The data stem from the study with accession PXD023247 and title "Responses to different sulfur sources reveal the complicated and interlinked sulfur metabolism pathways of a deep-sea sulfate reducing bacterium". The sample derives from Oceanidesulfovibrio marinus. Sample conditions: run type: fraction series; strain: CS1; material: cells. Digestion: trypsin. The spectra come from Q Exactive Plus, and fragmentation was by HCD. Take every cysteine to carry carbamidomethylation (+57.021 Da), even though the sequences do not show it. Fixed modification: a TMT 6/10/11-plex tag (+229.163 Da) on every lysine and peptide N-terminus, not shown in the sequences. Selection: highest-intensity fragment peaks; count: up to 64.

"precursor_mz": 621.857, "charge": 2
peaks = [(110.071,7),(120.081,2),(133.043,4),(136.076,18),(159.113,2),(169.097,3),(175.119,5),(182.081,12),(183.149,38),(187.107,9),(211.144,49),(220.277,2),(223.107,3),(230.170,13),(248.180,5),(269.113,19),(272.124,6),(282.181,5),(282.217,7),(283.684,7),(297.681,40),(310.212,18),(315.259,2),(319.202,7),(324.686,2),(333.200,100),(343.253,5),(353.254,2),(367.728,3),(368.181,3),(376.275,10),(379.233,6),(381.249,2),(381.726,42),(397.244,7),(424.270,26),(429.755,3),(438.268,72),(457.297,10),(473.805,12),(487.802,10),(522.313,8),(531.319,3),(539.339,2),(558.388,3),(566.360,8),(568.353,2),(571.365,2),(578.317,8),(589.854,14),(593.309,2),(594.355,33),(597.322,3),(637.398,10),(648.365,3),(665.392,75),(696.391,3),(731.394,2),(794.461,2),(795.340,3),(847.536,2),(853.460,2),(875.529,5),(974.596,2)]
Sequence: LNHAPLVSY, probability 0.99
PTMs: only the fixed ones
Monoisotopic mass: 1241.6971 Da
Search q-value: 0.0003
Protein match: Histidine kinase-, DNA gyrase B-, and HSP90-like ATPase (E8L03_11390, A0ABX6NH80)
Stretches of unproven order: none
Interpreted peaks: Imm-H (110.071); Imm-Y (136.076); internal VS-28 (159.113); internal AP (169.097); y1 (182.081); internal PL-28 (183.149); internal VS (187.107); internal PL (211.144); intact tag (230.170); y2 (269.113); internal APL (282.181); internal PLV (310.212); a1 (315.259); b4-17^2+ (324.686); b4^2+ (333.200); b1 (343.253); y3 (368.181); internal APLV (381.249); b5^2+ (381.726); internal PLVS (397.244); b6-17^2+ (429.755); b6^2+ (438.268); b2 (457.297); b7^2+ (487.802); b8-18^2+ (522.313); b8^2+ (531.319); a3 (566.360); y5 (578.317); b3 (594.355); a4 (637.398); b4-17 (648.365); b4 (665.392); a6 (847.536); b6 (875.529); b7 (974.596)